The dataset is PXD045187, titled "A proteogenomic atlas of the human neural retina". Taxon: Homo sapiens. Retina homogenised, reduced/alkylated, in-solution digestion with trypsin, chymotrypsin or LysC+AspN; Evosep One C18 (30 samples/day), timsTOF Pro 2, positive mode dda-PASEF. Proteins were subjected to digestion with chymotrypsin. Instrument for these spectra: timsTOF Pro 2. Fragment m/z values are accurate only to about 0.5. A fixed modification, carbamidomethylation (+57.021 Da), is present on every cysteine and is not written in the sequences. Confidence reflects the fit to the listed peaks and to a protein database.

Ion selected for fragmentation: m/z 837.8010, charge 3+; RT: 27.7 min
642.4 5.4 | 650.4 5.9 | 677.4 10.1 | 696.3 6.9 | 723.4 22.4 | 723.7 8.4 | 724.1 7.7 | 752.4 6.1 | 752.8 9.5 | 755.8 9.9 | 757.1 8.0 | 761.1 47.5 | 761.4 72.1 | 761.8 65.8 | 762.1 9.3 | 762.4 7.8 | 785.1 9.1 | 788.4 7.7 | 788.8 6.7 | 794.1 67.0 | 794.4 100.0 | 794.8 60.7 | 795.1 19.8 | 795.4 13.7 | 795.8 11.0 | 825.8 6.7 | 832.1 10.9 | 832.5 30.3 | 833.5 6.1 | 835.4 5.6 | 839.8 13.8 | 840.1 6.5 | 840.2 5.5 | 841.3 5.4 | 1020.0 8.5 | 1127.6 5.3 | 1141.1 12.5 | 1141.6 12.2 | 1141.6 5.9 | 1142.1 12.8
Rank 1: unknown